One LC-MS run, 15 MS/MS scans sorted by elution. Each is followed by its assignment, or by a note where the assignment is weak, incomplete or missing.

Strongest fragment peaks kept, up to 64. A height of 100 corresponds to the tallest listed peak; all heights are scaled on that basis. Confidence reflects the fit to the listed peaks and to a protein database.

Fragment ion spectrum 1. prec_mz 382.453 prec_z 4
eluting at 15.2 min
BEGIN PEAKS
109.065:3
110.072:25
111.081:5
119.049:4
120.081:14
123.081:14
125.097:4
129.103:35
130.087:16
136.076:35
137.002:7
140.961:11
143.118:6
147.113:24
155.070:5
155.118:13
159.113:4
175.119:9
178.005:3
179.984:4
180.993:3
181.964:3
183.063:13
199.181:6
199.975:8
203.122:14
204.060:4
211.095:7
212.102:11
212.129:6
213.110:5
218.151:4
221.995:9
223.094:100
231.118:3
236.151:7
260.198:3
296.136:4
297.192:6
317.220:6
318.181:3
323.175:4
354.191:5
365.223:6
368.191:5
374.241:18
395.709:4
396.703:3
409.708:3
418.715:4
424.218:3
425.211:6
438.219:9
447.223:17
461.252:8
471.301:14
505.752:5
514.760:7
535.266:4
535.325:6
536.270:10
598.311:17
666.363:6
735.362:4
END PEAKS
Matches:
1. (+27.99)-LYRHHTGYPGGLK [0.85]
2. something else [0.15]
Molecular formula: C70H103N21O18
Monoisotopic mass: 1525.7790 Da
Residues the ladder does not order: L1-R3
Peak annotations: immonium H at 110.072 | y1-H2O at 129.103 | y1-NH3 at 130.087 | immonium Y at 136.076 | y1 at 147.113 | y3(2+) at 159.113 | int. PGG at 212.102 | y5(2+) at 236.151 | y2 at 260.198 | int. HTG at 296.136 | y3 at 317.220 | b5(2+) at 368.191 | y4 at 374.241 | b6-H2O(2+) at 409.708 | b6(2+) at 418.715 | b7-H2O(2+) at 438.219 | b7(2+) at 447.223 | b3 at 461.252 | b4 at 598.311

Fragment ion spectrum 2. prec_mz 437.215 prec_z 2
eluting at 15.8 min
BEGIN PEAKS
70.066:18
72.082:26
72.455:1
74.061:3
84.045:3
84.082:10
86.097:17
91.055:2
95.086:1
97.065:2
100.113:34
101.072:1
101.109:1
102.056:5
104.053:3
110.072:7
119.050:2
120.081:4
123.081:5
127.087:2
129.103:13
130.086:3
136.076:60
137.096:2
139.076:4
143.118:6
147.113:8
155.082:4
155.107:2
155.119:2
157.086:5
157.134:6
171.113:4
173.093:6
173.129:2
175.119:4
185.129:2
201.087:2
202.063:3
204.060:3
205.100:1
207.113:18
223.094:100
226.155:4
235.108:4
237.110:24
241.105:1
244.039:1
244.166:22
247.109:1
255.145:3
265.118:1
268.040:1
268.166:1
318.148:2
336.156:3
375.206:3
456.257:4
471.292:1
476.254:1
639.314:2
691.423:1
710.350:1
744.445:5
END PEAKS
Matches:
1. YAYTMPK [0.95]
Molecular formula: C41H60N8O11S
Monoisotopic mass: 872.4102 Da
Residues the ladder does not order: none
Peak annotations: immonium P at 70.066 | immonium T at 74.061 | immonium K-NH3 at 84.082 | immonium K at 101.109 | immonium M at 104.053 | y1-H2O at 129.103 | y1-NH3 at 130.086 | immonium Y at 136.076 | y1 at 147.113 | a2 at 207.113 | y2-H2O at 226.155 | b2 at 235.108 | y2 at 244.166 | int. AYT-H2O at 318.148 | int. AYT at 336.156 | y3 at 375.206 | y4 at 476.254 | y5 at 639.314 | y6 at 710.350

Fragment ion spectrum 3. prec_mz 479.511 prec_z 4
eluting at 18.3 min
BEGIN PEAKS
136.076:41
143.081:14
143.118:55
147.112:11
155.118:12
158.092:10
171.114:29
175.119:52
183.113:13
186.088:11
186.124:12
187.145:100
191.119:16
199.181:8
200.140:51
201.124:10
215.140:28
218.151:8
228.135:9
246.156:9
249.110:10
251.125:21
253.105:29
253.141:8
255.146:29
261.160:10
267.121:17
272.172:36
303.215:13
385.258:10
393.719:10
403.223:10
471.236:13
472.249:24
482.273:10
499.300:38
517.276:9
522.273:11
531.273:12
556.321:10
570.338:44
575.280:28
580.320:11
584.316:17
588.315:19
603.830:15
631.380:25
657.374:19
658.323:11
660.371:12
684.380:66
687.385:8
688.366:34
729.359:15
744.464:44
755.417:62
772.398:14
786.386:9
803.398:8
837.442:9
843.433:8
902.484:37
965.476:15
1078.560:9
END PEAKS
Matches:
1. VAADSRIN(+0.98)GKFANANIPR [0.85]
2. something else [0.15]
Molecular formula: C82H135N27O26
Monoisotopic mass: 1914.0072 Da
Residues the ladder does not order: V1-A2, D4-K10
Peak annotations: a2 at 143.118 | y1-NH3 at 158.092 | b2 at 171.114 | y1 at 175.119 | y2-NH3 at 255.146 | y2 at 272.172 | y3 at 385.258 | y4-NH3 at 482.273 | y4 at 499.300 | y5 at 570.338 | y6 at 684.380 | y7 at 755.417 | y15(2+) at 837.442 | y8 at 902.484

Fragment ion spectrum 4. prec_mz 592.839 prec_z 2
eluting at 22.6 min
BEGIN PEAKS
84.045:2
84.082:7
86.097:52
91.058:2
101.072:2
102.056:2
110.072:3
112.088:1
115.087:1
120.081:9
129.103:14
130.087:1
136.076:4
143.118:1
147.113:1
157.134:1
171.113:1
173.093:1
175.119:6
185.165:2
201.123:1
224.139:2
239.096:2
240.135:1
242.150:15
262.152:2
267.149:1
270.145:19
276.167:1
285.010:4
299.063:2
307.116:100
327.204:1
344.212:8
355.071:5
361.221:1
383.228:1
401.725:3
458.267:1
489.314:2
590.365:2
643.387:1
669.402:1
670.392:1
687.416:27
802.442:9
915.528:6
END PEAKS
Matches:
1. (+27.99)-AGIIDPTKVSR [0.80]
2. something else [0.20]
Peak annotations: immonium K-NH3 at 84.082 | immonium L/I at 86.097 | immonium R-NH3 at 112.088 | int. GI-CO at 143.118 | int. GI at 171.113 | y1 at 175.119 | a3 at 242.150 | y2 at 262.152 | b3 at 270.145 | int. PTK at 327.204 | y6(2+) at 344.212 | y3 at 361.221 | b4 at 383.228 | y7(2+) at 401.725 | y8(2+) at 458.267 | y4 at 489.314 | y5 at 590.365 | y6-H2O at 669.402 | y6-NH3 at 670.392 | y6 at 687.416 | y7 at 802.442 | y8 at 915.528

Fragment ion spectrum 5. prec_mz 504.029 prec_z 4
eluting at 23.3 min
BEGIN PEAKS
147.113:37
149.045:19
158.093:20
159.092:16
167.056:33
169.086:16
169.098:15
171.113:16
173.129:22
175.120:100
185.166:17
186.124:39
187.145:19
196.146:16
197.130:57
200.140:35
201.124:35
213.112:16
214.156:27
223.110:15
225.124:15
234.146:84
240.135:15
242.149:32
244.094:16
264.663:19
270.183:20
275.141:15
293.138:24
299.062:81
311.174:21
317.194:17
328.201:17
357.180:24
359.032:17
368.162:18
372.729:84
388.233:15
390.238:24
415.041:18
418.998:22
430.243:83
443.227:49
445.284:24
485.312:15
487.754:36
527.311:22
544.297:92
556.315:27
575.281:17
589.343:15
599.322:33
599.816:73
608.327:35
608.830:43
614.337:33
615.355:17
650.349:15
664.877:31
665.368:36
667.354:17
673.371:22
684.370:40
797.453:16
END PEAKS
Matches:
1. AKQDLQIQLDDLSRVNR via the M+1 peak [0.98]
Molecular formula: C84H146N28O29
Monoisotopic mass: 2011.0811 Da
Residues the ladder does not order: A1-K2, L12-R14, V15-N16
Peak annotations: y1-NH3 at 158.093 | int. LS-CO at 173.129 | y1 at 175.120 | b2 at 200.140 | int. LS at 201.124 | b4-H2O(2+) at 213.112 | int. LQ-CO at 214.156 | int. LQ at 242.149 | int. QD at 244.094 | b3-NH3 at 311.174 | b3 at 328.201 | int. QDL at 357.180 | y6(2+) at 372.729 | y3 at 388.233 | y7(2+) at 430.243 | b4 at 443.227 | y8(2+) at 487.754 | y4-NH3 at 527.311 | y9(2+) at 544.297 | b5 at 556.315 | y10-H2O(2+) at 599.322 | y10-NH3(2+) at 599.816 | y10(2+) at 608.327 | y10(2+) isotope at 608.830 | y5-NH3 at 614.337 | y11(2+) at 664.877 | b6 at 684.370 | b7 at 797.453

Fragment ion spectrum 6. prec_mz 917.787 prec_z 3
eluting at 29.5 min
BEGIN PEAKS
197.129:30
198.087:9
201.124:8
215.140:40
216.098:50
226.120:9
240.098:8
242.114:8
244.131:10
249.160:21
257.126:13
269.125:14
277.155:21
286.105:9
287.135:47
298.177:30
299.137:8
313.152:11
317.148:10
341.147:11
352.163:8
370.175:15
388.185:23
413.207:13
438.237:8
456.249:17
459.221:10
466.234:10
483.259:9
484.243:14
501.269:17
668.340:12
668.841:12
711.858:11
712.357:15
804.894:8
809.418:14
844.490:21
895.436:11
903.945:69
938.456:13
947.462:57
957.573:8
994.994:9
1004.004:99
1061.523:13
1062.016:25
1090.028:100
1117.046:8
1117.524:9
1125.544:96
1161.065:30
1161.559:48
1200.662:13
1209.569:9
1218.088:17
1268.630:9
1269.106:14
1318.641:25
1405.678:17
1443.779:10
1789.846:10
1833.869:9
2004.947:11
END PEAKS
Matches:
1. LTTNAAGDLSPTWSPSGRELAFTSDR via the M+1 peak [0.99]
Molecular formula: C118H184N34O42
Monoisotopic mass: 2749.3307 Da
Residues the ladder does not order: L1-T2, P11-T12, P15-R18, L20-A21, F22-R26
Peak annotations: b2-H2O at 197.129 | int. TN-H2O at 198.087 | int. LS at 201.124 | b2 at 215.140 | int. TN at 216.098 | int. PSG at 242.114 | int. NAA at 257.126 | int. TNA-H2O at 269.125 | int. TNA at 287.135 | b3-H2O at 298.177 | int. TTN-H2O at 299.137 | y5(2+) at 313.152 | int. TTN at 317.148 | int. TTNA at 388.185 | b4-NH3 at 413.207 | b5-H2O at 483.259 | b5-NH3 at 484.243 | b5 at 501.269 | y12(2+) at 668.340 | y12(2+) isotope at 668.841 | y13(2+) at 711.858 | y13(2+) isotope at 712.357 | y14(2+) at 804.894 | y7 at 809.418 | y16-NH3(2+) at 895.436 | y16(2+) at 903.945 | y8 at 938.456 | y17(2+) at 947.462 | y18-H2O(2+) at 994.994 | y18(2+) at 1004.004 | y19(2+) at 1061.523 | y19(2+) isotope at 1062.016 | y20(2+) at 1090.028 | y21(2+) at 1125.544 | y22(2+) at 1161.065 | y22(2+) isotope at 1161.559 | y23-NH3(2+) at 1209.569 | y23(2+) at 1218.088 | y12-NH3 at 1318.641 | y13-NH3 at 1405.678 | y16-NH3 at 1789.846

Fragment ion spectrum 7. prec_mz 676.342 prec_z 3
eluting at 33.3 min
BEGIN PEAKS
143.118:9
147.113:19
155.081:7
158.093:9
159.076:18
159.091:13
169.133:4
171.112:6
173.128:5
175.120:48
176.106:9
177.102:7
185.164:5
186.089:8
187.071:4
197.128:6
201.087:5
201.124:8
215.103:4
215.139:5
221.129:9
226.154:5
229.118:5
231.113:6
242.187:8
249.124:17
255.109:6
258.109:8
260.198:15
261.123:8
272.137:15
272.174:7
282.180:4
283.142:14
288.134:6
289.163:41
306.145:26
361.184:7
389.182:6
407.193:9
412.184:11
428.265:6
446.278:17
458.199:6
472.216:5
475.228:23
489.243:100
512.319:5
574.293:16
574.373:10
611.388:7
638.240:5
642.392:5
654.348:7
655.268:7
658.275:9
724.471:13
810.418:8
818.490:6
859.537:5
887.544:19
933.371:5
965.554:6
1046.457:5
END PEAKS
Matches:
1. TGFTPGQENEFMIKWLK via the M+1 peak [0.95]
Molecular formula: C94H140N22O26S
Monoisotopic mass: 2025.0030 Da
Residues the ladder does not order: T1-G2, P5-F11, M12-I13
Peak annotations: y1 at 147.113 | b2 at 159.076 | immonium W at 159.091 | y2-H2O at 242.187 | y2 at 260.198 | int. PGQ at 283.142 | b3-H2O at 288.134 | b3 at 306.145 | b4-H2O at 389.182 | b4 at 407.193 | int. PGQE at 412.184 | y3-H2O at 428.265 | y3 at 446.278 | y14(3+) at 574.293 | y4 at 574.373 | int. PGQENE at 655.268 | y13(2+) at 810.418 | y6 at 818.490

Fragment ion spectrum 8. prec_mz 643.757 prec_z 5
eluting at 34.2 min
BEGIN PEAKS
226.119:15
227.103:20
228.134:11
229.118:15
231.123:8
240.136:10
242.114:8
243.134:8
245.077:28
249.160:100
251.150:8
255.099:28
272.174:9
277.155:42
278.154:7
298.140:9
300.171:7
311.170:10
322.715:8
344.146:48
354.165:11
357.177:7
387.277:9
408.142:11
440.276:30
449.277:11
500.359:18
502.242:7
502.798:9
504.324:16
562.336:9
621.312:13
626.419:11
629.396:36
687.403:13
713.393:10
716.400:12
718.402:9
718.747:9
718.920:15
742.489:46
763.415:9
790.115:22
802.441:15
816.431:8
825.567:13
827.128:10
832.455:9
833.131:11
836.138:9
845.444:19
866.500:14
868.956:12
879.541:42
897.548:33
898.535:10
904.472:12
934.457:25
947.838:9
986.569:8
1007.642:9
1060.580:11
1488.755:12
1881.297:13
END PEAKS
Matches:
1. YLVDEVQDVYRLQGVSINDKHIEIIVR via the M+1 peak [0.85]
2. something else [0.15]
Molecular formula: C144H233N39O44
Monoisotopic mass: 3212.7194 Da
Residues the ladder does not order: Y1-L2, V3-V6, Q7-V9, Y10-V15, S16-D19, I25-R27
Peak annotations: a2 at 249.160 | b2 at 277.155 | int. VDE at 344.146 | int. EVQ at 357.177 | y3 at 387.277 | y7(2+) at 440.276 | y4 at 500.359 | y8(2+) at 504.324 | y5 at 629.396 | y18(3+) at 718.402 | y12(2+) at 718.920 | y6 at 742.489 | y21(3+) at 832.455 | y7 at 879.541 | y17-H2O(2+) at 986.569 | y8 at 1007.642

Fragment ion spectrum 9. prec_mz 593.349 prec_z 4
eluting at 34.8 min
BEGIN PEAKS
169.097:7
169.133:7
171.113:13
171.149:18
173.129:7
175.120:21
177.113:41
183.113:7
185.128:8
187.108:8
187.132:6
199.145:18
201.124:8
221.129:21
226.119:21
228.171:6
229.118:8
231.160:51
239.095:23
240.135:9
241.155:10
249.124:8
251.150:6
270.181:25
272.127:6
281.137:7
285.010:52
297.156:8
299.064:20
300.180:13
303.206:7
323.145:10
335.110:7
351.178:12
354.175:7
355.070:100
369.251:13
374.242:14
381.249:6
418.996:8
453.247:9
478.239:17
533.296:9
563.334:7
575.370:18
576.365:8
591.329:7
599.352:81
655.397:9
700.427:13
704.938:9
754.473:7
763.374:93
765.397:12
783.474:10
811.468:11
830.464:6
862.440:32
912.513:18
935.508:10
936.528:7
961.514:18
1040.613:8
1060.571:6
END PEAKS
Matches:
1. RYASLGDVVVVAVKEAIPQAGVK via the M+1 peak [0.99]
Molecular formula: C107H181N29O31
Monoisotopic mass: 2368.3478 Da
Residues the ladder does not order: R1-S4, G6-D7, V11-V13, A16-I17, P18-Q19, G21-K23
Peak annotations: y2-H2O at 228.171 | int. VVA at 270.181 | int. GDV at 272.127 | int. PQA at 297.156 | y6(2+) at 300.180 | y3 at 303.206 | int. PQAG at 354.175 | int. VVVA at 369.251 | y4 at 374.242 | int. PQAGV at 453.247 | b4 at 478.239 | a5 at 563.334 | b5 at 591.329 | y6 at 599.352 | y13(2+) at 655.397 | y14(2+) at 704.938 | y15(2+) at 754.473 | b7 at 763.374 | y8 at 783.474 | b8 at 862.440 | y9 at 912.513 | b9 at 961.514 | y10 at 1040.613 | b10 at 1060.571

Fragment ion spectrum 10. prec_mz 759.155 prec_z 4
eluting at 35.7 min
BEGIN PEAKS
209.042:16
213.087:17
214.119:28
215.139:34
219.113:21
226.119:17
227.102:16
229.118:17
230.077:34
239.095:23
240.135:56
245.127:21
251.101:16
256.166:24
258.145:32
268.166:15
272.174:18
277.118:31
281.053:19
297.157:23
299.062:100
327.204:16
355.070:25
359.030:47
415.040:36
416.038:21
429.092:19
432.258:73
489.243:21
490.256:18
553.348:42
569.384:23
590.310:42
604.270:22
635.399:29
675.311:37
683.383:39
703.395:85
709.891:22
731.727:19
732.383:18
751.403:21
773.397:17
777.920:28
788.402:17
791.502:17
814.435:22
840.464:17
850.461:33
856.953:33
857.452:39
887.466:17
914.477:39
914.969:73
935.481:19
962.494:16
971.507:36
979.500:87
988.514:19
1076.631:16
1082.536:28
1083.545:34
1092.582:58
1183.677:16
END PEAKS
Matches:
1. RYAQALFELLDSAHIEATRSTLN(+0.98)GLSR [0.90]
Molecular formula: C132H213N39O43
Monoisotopic mass: 3032.5679 Da
Residues the ladder does not order: R1-A5, S12-H14, I15-N23, G24-R27
Peak annotations: int. GLS-H2O at 240.135 | y2-NH3 at 245.127 | int. GLS at 258.145 | y4 at 432.258 | b8(2+) at 490.256 | b5 at 590.310 | b6 at 703.395 | y13(2+) at 709.891 | b7 at 850.461 | y16(2+) at 857.452 | y17(2+) at 914.969 | y18-H2O(2+) at 962.494 | y18(2+) at 971.507 | b8 at 979.500 | y20-H2O(2+) at 1083.545 | b9 at 1092.582

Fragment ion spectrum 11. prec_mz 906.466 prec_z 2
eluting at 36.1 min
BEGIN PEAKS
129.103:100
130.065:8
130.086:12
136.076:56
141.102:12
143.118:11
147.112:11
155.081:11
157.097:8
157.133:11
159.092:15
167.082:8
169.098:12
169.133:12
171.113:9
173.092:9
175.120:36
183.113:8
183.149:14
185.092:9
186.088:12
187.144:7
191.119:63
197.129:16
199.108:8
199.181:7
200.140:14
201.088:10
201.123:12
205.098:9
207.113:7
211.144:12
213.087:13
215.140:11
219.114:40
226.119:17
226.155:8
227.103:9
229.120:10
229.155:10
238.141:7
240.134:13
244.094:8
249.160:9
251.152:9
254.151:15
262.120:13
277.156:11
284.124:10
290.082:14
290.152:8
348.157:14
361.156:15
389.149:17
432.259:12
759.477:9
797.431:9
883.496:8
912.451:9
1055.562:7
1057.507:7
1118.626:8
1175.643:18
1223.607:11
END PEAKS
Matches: unidentified

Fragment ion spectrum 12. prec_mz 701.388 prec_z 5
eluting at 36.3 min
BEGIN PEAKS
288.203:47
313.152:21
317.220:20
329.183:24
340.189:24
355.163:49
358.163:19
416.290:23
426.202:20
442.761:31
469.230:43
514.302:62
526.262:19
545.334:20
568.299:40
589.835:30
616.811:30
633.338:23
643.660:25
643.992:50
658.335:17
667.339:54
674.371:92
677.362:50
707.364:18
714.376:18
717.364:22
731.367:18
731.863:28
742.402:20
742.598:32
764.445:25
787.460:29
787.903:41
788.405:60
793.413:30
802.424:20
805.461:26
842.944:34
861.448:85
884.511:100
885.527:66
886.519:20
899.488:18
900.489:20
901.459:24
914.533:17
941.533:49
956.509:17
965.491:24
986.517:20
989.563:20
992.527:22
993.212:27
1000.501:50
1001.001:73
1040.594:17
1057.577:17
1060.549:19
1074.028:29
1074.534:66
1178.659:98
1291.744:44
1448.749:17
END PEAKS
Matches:
1. TINPTPGGPDREPLMVTVVHVLPYLKYPELR via the M+1 peak [0.90]
Molecular formula: C161H257N41O44S
Monoisotopic mass: 3500.8854 Da
Residues the ladder does not order: T1-N3, P4-V19, H20-V21, P23-L25, P28-E29, L30-R31
Peak annotations: y2 at 288.203 | int. NPT at 313.152 | b3 at 329.183 | int. EPL at 340.189 | y4 at 514.302 | y9(2+) at 589.835 | y5 at 677.362 | b14-H2O(2+) at 714.376 | y12(2+) at 764.445 | y6 at 805.461 | y9 at 1178.659 | y10 at 1291.744

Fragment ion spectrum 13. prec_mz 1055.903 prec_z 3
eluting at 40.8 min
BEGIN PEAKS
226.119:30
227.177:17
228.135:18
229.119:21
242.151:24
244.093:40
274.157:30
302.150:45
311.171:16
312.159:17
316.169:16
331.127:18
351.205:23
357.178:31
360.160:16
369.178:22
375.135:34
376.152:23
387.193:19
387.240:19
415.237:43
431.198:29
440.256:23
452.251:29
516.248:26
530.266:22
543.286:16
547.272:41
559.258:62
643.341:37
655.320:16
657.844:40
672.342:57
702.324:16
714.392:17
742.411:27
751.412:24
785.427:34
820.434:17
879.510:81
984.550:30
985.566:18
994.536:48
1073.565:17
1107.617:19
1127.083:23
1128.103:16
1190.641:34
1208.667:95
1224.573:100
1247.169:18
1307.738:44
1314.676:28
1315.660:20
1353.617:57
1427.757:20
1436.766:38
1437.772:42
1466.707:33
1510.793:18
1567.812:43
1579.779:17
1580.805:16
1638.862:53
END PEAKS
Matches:
1. ALMDQIIKASQDLVAMEVTLDGRTITGFK via the M+1 peak [0.99]
Molecular formula: C138H234N36O44S2
Monoisotopic mass: 3163.6621 Da
Residues the ladder does not order: A1-M3, K8-A9, S10-D12, G22-I25, G27-K29
Peak annotations: int. II at 227.177 | int. DL at 229.119 | int. QI at 242.151 | int. DQ at 244.093 | b3 at 316.169 | int. SQD at 331.127 | y3 at 351.205 | int. DQI at 357.178 | int. LMD at 360.160 | int. MDQ at 375.135 | int. LVAM at 415.237 | b4 at 431.198 | y8(2+) at 440.256 | y4 at 452.251 | b5 at 559.258 | b6-NH3 at 655.320 | b12(2+) at 657.844 | b6 at 672.342 | b13(2+) at 714.392 | b7 at 785.427 | y8 at 879.510 | b9 at 984.550 | y9 at 994.536 | y10 at 1107.617 | y22(2+) at 1190.641 | y11 at 1208.667 | y23(2+) at 1247.169 | y12 at 1307.738 | b12 at 1314.676 | b13 at 1427.757 | y13 at 1436.766 | y13 isotope at 1437.772 | y14 at 1567.812 | y15 at 1638.862

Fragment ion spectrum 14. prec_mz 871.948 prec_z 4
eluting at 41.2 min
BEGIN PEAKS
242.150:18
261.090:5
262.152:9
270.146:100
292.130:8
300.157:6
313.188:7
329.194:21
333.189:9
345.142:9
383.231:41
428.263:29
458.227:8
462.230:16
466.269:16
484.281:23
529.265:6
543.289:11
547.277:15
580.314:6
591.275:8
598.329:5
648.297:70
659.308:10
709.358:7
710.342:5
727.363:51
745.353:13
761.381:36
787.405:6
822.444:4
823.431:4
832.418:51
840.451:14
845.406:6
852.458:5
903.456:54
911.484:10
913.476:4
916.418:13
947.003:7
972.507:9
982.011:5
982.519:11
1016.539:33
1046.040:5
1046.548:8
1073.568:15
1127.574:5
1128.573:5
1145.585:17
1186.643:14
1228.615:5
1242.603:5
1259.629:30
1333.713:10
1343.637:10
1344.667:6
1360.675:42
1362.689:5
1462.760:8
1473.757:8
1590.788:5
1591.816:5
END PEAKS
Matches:
1. LGEMEVWALQAYGAASTLQEFLTVKSDDVPGR via the M+3 peak [0.98]
Molecular formula: C155H241N39O50S
Monoisotopic mass: 3480.7235 Da
Residues the ladder does not order: L1-E3, M4-V6, W7-A8, L9-A11, G13-A14, S16-T17, L18-Q19, V24-K25, S26-D27, P30-R32
Peak annotations: int. AYG at 292.130 | b3 at 300.157 | int. ALQ at 313.188 | y3 at 329.194 | y4 at 428.263 | y5 at 543.289 | b6 at 659.308 | y7 at 745.353 | y14-NH3(2+) at 787.405 | y15(2+) at 852.458 | b8 at 916.418 | y9 at 972.507 | y18(2+) at 982.011 | y18(2+) isotope at 982.519 | y20(2+) at 1046.040 | y20(2+) isotope at 1046.548 | y10 at 1073.568 | y21(2+) at 1127.574 | y11 at 1186.643 | b11 at 1228.615 | y12 at 1333.713 | b25-NH3(2+) at 1360.675 | y13 at 1462.760 | b15 at 1590.788 | y29(2+) at 1591.816

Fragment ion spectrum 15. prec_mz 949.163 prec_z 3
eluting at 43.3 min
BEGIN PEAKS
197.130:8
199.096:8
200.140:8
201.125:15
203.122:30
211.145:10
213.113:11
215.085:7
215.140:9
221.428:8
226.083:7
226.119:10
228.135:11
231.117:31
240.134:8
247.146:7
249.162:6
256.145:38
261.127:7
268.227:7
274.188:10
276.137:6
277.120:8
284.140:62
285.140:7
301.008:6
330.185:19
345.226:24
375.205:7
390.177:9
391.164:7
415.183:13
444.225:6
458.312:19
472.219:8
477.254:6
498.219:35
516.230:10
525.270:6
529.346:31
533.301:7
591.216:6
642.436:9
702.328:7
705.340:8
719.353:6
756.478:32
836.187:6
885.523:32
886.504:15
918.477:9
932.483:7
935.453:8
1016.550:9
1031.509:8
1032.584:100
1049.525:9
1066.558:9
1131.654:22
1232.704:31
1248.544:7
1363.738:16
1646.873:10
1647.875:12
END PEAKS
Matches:
1. MVVFQNFSLMPWMTVFENIALAVR via the M+2 peak [0.99]
Molecular formula: C133H203N31O32S3
Monoisotopic mass: 2842.4373 Da
Residues the ladder does not order: M1-V2, Q5-N6, F7-L9, P11-W12, V23-R24
Peak annotations: int. NI-CO at 200.140 | int. SL at 201.125 | a2 at 203.122 | int. NI at 228.135 | b2 at 231.117 | int. VF at 247.146 | int. PW-CO at 256.145 | y2 at 274.188 | int. FQ at 276.137 | int. FE at 277.120 | int. PW at 284.140 | b3 at 330.185 | y3 at 345.226 | int. VFQ at 375.205 | int. FQN at 390.177 | int. FEN at 391.164 | int. MPW at 415.183 | y4 at 458.312 | b4 at 477.254 | int. PWMT at 516.230 | y5 at 529.346 | y6 at 642.436 | b6-NH3 at 702.328 | b6 at 719.353 | y7 at 756.478 | y8 at 885.523 | b8-H2O at 935.453 | y9 at 1032.584 | b9-NH3 at 1049.525 | b9 at 1066.558 | y10 at 1131.654 | y11 at 1232.704 | y12 at 1363.738 | y14 at 1646.873 | y14 isotope at 1647.875

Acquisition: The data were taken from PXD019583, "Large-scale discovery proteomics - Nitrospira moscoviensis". The sample was prepared from Nitrospira moscoviensis. Digested with trypsin. Instrument used: Q Exactive.